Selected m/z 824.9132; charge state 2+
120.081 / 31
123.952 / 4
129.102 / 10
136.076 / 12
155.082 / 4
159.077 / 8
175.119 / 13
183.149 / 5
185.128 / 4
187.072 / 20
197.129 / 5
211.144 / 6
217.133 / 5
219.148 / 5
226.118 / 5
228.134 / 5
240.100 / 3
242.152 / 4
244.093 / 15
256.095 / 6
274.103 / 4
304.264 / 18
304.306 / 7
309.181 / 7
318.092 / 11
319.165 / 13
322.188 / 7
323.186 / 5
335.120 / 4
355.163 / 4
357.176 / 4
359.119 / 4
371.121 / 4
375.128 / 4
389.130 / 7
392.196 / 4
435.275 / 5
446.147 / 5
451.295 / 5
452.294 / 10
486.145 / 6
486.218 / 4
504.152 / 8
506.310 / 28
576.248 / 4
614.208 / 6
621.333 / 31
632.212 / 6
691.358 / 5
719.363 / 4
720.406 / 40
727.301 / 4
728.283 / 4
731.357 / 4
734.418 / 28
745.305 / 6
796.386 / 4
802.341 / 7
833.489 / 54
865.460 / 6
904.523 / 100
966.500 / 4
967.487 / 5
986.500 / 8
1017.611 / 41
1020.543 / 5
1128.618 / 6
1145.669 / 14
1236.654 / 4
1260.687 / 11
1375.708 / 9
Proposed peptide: DASDDQLALVDALFR (0.99)
Calculated mass: 1647.8104 Da; Precursor error: +0.9 ppm; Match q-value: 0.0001; Protein match: diphosphoinositol-pentakisphosphate 1-kinase (TGGT1_304650, S7UTW0); Location: 1063-1077; Species: Toxoplasma gondii; Measured neutral mass: 1647.812 Da; Stretches of unproven order: D1-A2
Assigned peaks: 120.081 [Imm-F]; 159.077 [a2]; 175.119 [y1]; 185.128 [internal LA]; 187.072 [b2]; 242.152 [internal QL]; 244.093 [internal DQ]; 256.095 [b3-H2O]; 274.103 [b3]; 318.092 [internal SDD]; 322.188 [y2]; 357.176 [internal DQL]; 359.119 [internal DDQ]; 371.121 [b4-H2O]; 389.130 [b4]; 435.275 [y3]; 486.145 [b5-H2O]; 504.152 [b5]; 506.310 [y4]; 614.208 [b6-H2O]; 621.333 [y5]; 632.212 [b6]; 720.406 [y6]; 728.283 [b7-NH3]; 745.305 [b7]; 833.489 [y7]; 904.523 [y8]; 1017.611 [y9]; 1145.669 [y10]; 1260.687 [y11]; 1375.708 [y12]

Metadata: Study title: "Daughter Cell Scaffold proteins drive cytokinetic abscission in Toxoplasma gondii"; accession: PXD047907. The biological material was derived from Toxoplasma gondii GT1. Peptides were produced with trypsin as the protease. Instrument: Q Exactive.